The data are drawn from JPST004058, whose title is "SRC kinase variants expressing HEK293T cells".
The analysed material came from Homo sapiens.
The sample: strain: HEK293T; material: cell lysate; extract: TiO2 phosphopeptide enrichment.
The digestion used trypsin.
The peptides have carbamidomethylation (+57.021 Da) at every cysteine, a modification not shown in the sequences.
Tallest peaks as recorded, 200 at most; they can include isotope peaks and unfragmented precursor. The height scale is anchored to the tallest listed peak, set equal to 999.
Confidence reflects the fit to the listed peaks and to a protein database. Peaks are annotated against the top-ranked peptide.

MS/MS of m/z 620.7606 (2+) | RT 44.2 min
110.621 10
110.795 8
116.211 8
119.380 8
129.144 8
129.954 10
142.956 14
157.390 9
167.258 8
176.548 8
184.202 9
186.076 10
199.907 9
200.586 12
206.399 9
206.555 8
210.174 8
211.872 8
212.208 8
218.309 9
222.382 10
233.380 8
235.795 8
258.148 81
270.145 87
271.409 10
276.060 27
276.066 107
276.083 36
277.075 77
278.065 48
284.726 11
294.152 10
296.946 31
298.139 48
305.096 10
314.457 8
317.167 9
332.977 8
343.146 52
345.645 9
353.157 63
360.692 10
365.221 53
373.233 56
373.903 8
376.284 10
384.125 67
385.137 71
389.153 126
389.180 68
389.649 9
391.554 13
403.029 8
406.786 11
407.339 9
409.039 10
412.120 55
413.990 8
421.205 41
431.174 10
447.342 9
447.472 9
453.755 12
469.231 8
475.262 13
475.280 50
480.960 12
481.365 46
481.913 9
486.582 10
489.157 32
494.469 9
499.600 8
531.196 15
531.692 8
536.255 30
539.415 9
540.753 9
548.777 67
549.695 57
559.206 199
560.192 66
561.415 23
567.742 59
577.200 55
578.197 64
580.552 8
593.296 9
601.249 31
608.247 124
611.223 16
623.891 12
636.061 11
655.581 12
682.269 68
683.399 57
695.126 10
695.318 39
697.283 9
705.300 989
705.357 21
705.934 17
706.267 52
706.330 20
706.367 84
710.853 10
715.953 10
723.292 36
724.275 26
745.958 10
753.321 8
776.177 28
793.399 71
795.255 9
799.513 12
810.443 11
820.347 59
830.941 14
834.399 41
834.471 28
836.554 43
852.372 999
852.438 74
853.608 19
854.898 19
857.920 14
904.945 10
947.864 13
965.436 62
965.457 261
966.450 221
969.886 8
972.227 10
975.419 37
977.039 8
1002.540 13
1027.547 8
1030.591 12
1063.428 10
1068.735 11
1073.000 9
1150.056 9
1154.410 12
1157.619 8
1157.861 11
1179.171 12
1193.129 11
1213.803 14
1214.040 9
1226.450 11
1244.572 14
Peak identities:
y(3) +AFK: 365.22
y(4) +Y(ph): 608.25
y(5) +P: 705.30
y(5) 2+: 353.16
y(6) +F: 852.37
y(7) +I: 965.46
b(2) +DC: 276.07
b(3) +I: 389.15
internal IFPY(ph): 601.25
Sequence: DCIFPY(ph)AFK
Match probability: 99%
Also possible: none close
Elemental formula: C56H78N11O17PS
Matched intensity: 43%
Bonds covered: 5 of 8
Source protein: DNA polymerase alpha catalytic subunit (POLA1, P09884)
Order not shown by the fragments: D1-C2, A7-K9